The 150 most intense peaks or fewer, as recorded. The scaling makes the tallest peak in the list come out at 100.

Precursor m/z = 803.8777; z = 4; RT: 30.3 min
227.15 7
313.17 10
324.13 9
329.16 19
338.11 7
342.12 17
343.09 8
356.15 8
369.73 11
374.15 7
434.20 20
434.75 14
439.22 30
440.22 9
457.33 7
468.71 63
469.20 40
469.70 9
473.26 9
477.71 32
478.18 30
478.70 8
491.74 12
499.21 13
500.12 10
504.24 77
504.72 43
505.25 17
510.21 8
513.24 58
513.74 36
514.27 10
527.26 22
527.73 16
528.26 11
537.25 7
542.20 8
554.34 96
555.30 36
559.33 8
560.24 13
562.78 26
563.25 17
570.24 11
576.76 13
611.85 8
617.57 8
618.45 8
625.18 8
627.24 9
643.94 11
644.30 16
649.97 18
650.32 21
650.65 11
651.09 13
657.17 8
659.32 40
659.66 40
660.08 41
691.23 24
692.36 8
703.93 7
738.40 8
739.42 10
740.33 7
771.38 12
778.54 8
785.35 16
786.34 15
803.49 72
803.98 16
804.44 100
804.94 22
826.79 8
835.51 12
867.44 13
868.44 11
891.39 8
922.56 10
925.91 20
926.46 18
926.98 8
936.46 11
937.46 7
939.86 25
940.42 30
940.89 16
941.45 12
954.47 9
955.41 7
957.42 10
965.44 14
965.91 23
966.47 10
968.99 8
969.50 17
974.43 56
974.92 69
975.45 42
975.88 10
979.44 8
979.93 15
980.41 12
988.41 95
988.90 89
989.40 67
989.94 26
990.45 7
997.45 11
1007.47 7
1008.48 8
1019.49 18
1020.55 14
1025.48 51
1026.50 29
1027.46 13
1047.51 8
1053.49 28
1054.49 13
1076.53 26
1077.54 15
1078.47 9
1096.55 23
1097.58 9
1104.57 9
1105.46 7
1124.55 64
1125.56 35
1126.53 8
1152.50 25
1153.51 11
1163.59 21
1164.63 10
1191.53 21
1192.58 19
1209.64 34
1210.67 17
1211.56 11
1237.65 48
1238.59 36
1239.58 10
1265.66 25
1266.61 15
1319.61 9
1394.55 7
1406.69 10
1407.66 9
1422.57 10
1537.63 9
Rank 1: AHREMLESAVLPPEDMSQS(fo)GPSGSHPQGPR
How sure: 0.45
Also possible: AHREMLESAVLPPEDMS(fo)QSGPSGSHPQGPR (0.30); AHREMLES(fo)AVLPPEDMSQSGPSGSHPQGPR (0.05)
The doubt is over which residue is modified.
Assigned peaks for the leading candidate: 313.17 b5++, 329.16 y3+, 369.73 b6++, 434.20 b7++, 439.22 y4-H2O+, 440.22 y4-H2O+ 13C, 457.33 y4+, 477.71 b8++, 510.21 y10++, 513.24 b9++ or y15+++, 537.25 y5-NH3+, 554.34 y5+, 555.30 y5+ 13C, 559.33 b15+++, 562.78 b10++, 625.18 b5+, 659.32 y19+++, 691.23 y6+, 692.36 y6+ 13C, 703.93 y14++, 738.40 b6+, 778.54 y7+, 826.79 y16++, 835.51 y8+, 867.44 b7+, 891.39 y17++, 922.56 y9+, 936.46 b8-H2O+, 939.86 y18++, 954.47 b8+, 955.41 b8+ 13C, 988.41 y19++, 1007.47 b9-H2O+, 1008.48 b9-NH3+, 1019.49 y10+, 1020.55 y10+ 13C, 1025.48 b9+, 1026.50 b9+ 13C, 1076.53 y11+, 1077.54 y11+ 13C, 1124.55 b10+, 1125.56 b10+ 13C, 1191.53 y12+, 1192.58 y12+ 13C, 1237.65 b11+, 1238.59 b11+ 13C, 1319.61 y13+, 1406.69 y14+, 1407.66 y14+ 13C, 1537.63 y15+

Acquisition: Taxon: Homo sapiens. Peptides were produced with trypsin as the protease. Instrument = LTQ Orbitrap; fragmentation = HCD. Fragments were measured at unit resolution, so match them within 0.5 m/z.